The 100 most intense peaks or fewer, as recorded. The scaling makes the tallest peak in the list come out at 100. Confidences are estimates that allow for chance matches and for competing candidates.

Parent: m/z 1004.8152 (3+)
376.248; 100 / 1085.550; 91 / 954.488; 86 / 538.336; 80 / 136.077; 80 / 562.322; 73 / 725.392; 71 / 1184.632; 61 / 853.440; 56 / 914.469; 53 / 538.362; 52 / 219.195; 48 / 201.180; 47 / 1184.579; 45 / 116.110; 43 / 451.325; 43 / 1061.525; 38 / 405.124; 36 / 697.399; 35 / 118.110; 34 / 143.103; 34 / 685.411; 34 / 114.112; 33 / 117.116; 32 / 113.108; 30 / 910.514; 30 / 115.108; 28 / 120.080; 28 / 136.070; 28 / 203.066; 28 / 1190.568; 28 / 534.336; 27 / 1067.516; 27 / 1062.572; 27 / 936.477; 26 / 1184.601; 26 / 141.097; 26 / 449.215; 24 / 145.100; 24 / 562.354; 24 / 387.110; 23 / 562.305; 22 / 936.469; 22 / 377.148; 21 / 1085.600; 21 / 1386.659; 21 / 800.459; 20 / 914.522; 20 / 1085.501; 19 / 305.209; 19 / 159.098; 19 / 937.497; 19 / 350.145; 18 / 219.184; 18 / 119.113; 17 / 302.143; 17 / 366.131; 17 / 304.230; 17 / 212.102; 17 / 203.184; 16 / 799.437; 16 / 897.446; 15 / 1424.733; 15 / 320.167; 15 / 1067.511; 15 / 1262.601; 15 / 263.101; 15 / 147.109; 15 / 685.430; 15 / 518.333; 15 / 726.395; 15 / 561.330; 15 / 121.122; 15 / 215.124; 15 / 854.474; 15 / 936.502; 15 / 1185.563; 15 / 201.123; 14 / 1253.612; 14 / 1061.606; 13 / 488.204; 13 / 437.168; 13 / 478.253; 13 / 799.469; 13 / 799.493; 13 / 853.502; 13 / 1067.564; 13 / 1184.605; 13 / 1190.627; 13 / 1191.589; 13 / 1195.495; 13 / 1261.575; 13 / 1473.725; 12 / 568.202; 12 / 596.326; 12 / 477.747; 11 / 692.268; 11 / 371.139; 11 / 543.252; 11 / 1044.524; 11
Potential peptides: {"[+304.2054]-AWYQTMVSDSDYAEFDNFSK[+304.2054]": 0.99}
Calculated monoisotopic mass: 3011.4109 Da
Cleavages seen: 13 of 19
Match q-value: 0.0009
Observed mass: 3011.424 Da
Residues whose order the peaks leave open: S8-D9, D11-F15, F18-S19
Identified fragments: 376.248 is b1, 1085.550 is b6, 954.488 is b5, 136.077 is immonium Y, 562.322 is b2, 725.392 is b3, 853.440 is b4, 914.469 is y5, 116.110 is reporter, 451.325 is y1, 405.124 is internal-SDSD, 697.399 is a3, 118.110 is reporter, 685.411 is y3, 114.112 is reporter, 117.116 is reporter, 113.108 is reporter, 115.108 is reporter, 534.336 is a2, 1067.516 is b6-18, 936.477 is b5-18, 377.148 is internal-FDN, 1386.659 is b9, 305.209 is whole tag, 119.113 is reporter, 366.131 is internal-SDY, 897.446 is y5-17, 726.395 is b3 iso1, 121.122 is reporter, 1253.612 is b8-18, 437.168 is internal-SDYA, 799.469 is y4, 1184.605 is b7, 1473.725 is b10, 1044.524 is y6-17

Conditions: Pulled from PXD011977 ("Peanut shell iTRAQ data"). Source species: Arachis hypogaea. Sample details: run type: fraction series; material: shell; extract: high-pH reversed-phase peptide fraction; itraq channels: mixed treatment conditions. Cleaved with trypsin. The peptides were measured on TripleTOF 5600.